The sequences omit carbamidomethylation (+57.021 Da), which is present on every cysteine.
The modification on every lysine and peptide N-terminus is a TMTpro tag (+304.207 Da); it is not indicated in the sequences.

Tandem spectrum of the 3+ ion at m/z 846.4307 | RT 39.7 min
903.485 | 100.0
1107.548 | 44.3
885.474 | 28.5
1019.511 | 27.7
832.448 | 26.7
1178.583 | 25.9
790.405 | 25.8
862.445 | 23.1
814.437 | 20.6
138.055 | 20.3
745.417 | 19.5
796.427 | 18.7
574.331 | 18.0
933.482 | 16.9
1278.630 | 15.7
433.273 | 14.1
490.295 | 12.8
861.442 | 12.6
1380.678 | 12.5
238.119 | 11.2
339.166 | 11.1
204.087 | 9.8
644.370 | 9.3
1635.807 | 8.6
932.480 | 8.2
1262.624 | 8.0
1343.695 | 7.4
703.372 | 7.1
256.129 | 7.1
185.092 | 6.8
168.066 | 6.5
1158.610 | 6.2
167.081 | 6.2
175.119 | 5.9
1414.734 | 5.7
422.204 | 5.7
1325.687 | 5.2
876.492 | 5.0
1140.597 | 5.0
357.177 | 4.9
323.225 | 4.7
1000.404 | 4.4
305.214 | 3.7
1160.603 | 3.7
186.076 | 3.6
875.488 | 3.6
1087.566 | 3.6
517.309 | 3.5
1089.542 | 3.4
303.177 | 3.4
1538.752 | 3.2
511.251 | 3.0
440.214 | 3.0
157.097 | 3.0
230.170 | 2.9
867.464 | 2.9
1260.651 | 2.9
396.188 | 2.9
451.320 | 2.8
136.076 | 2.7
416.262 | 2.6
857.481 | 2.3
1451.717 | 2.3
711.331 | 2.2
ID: QGPGTSAPSATTASSAASEGTLQR (prob. 99%)
Modified residues: only the fixed ones
Elemental formula: C97[13C]7H174N30[15N]2O41
Mass error: +0.5 ppm
Backbone bonds with an ion: 19 of 23
Assigned peaks: 175.119 (y1) | 303.177 (y2) | 416.262 (y3) | 517.309 (y4) | 574.331 (y5) | 703.372 (y6) | 790.405 (y7) | 861.442 (y8) | 932.480 (y9) | 1019.511 (y10) | 1278.630 (y13) | 433.273 (b1) | 490.295 (b2) | 644.370 (b4) | 745.417 (b5) | 832.448 (b6) | 903.485 (b7) | 1087.566 (b9) | 1158.610 (b10) | 814.437 (b6-H2O) | 885.474 (b7-H2O) | 1140.597 (b10-H2O) | 875.488 (a7) | 157.097 (internal-PS-CO) | 167.081 (internal-PS-H2O) | 185.092 (internal-PS) | 238.119 (internal-PGT-H2O) | 256.129 (internal-PGT) | 357.177 (internal-TSAP) | 511.251 (internal-PGTSAP) | 305.214 (tag ion)

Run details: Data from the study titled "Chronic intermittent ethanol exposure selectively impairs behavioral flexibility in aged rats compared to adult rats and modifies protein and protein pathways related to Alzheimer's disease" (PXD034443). The sample derives from Rattus norvegicus. Sample conditions: material: hippocampus; time: young adult (8 weeks old at start); tmt mix: ethanol gavage and water gavage rats; fraction: 14. The protease here was trypsin. The data come from Q Exactive HF.